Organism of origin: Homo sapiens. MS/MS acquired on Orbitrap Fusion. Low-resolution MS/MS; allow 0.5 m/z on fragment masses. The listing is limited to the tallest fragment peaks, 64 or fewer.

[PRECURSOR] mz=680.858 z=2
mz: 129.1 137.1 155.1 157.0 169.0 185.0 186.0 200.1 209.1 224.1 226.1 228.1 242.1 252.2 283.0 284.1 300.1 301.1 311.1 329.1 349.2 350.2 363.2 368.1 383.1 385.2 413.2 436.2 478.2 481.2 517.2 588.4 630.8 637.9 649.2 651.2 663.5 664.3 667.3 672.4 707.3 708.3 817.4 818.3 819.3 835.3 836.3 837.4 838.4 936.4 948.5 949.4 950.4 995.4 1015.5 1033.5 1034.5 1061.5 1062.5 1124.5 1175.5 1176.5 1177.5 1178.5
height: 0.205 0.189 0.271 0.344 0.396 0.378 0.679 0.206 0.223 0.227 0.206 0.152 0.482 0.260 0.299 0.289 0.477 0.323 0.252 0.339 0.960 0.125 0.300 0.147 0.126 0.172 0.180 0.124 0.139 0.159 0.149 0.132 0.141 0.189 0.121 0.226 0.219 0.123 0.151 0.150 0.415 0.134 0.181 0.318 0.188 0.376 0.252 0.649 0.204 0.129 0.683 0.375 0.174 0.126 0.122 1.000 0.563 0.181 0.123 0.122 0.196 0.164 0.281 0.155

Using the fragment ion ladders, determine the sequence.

The precursor sits at m/z 680.858 with charge 2+, so the neutral mass is 1359.701 Da.

y ions: C-terminus first, starting mass water plus a proton (19.018):
y ion 155.1: +136.1 = an unassigned stretch
y ion 226.1: +71.0 = A
y ion 363.2: +137.1 = H
y ion 478.2: +115.0 = D
y ion 707.3: +229.1 = tentatively D + N, or K/Q + T, order unknown
y ion 835.3: +128.0 = K/Q
y ion 948.5: +113.2 = L/I
y ion 1061.5: +113.0 = L/I
y ion 1175.5: +114.0 = N
From the last y ion to the whole peptide (MH+): 185.2 = tentatively A + N, or G + K/Q, order unknown

With a proton (1.007) as the starting point, the b ladder from the N-terminus reads:
b2 186.0: +185.0 = tentatively A + N, or G + K/Q, order unknown
b3 300.1: +114.1 = N
b4 413.2: +113.1 = L/I

Sequence with mass gaps: [185.0 Da]NLL(K/Q)[229.1 Da]DHA[136.1 Da]. Each L may be isoleucine.

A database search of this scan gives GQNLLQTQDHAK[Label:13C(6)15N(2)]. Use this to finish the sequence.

Gap 185.0 -> GQ (185.080)
Gap 229.1 -> TQ (229.106)
Gap 136.1 -> K[Label:13C(6)15N(2)] (136.109)
The whole peptide comes to 1359.699 Da, against 1359.701 measured.

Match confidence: firm
Labelled peaks:
948.5 → y8
186.0 → b2
300.1 → b3
707.3 → y6
169.0 → b2-NH3
835.3 → y7
949.4 → y8+i
363.2 → y3
283.0 → b3-NH3
155.1 → y1
836.3 → y7+i
209.1 → y2-NH3
226.1 → y2
1175.5 → y10
137.1 → y1-H2O
817.4 → y7-H2O
1061.5 → y9
413.2 → b4
385.2 → a4
1176.5 → y10+i
478.2 → y4
708.3 → y6+i
588.4 → y10²⁺
1062.5 → y9+i